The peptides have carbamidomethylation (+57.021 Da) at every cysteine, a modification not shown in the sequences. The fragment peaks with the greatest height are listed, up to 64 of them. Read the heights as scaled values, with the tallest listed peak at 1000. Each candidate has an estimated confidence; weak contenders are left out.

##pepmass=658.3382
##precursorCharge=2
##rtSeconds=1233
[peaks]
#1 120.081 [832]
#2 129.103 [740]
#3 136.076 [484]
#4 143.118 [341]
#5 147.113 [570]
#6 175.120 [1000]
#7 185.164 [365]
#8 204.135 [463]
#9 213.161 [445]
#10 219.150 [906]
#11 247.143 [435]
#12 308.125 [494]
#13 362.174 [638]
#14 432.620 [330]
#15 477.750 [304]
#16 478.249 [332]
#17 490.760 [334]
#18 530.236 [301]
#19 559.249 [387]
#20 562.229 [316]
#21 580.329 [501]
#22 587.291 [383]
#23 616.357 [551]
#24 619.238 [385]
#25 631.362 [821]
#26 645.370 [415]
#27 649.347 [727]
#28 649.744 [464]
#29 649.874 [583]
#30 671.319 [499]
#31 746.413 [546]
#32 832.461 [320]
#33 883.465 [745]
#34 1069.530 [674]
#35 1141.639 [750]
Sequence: FVDAHTVEVNGK
Reliability: confident
Molecular formula: C58H90N16O19
Calculated mass: 1314.6568 Da
Intensity explained: 42%
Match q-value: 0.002
Observed mass: 1314.662 Da
Peak labels: a(2) 219.150, imm(F) 120.081, y(8) 883.465, y(1)-H2O 129.103, y(10) 1069.530, b(3) 362.174, y(1) 147.113, y(7) 746.413, b(6) 671.319, y(2) 204.135, b(2) 247.143, y(9)(2+) 13C 478.249, y(9)(2+) 477.750

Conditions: Digestion was done with trypsin. MS/MS on LTQ Orbitrap Elite, fragmentation by HCD.